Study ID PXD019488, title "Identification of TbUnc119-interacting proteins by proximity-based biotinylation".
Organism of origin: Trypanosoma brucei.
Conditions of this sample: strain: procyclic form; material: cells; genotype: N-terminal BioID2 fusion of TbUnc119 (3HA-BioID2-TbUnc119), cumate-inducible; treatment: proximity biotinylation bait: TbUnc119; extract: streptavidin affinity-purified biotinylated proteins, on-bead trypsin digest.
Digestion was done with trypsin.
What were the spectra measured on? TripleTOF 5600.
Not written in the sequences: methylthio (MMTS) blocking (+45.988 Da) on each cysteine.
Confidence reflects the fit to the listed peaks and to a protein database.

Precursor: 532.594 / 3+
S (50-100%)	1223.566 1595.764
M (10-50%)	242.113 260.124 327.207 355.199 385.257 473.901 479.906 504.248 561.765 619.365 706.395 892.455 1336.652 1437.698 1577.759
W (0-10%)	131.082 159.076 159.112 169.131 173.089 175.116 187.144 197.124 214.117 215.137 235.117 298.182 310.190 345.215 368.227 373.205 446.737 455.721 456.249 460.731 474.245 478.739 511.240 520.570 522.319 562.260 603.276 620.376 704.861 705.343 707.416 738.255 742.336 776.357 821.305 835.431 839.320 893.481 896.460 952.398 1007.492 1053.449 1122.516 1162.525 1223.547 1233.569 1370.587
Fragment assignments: {"y1": 175.116, "y3": 385.257, "y4": 522.319, "y5": 619.365, "y5^2+": 310.190, "y6": 706.395, "y7": 835.431, "y8": 892.455, "y8^2+": 446.737, "y9": 1007.492, "y9^2+": 504.248, "y10": 1122.516, "y10^2+": 561.765, "y11": 1223.566, "y12": 1336.652, "y13": 1437.698, "y13^3+": 479.906, "b2": 159.076, "b3": 260.124, "b4": 373.205, "y3-NH3": 368.227, "y11-H2O^2+": 603.276, "b3-H2O": 242.113, "b4-H2O": 355.199, "b5-H2O": 456.249, "a2": 131.082, "a4": 345.215, "precursor": 1595.764, "int TI-CO": 187.144, "int TI": 215.137, "int PH": 235.117}
Peptide call: SATITDDGESPHPLR
Estimated confidence: 0.99
Close rivals: nothing close
Chemical formula: C66H106N20O26
Calculated monoisotopic mass: 1594.7587 Da
Matched intensity: 75%
Backbone bonds with an ion: 12 of 14
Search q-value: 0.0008
From protein: Elongation factor 2 (Tb10.70.2650, Q38BE4)
Protein positions: 467-481
Species: Trypanosoma brucei
Stretches of unproven order: S1-A2, P13-L14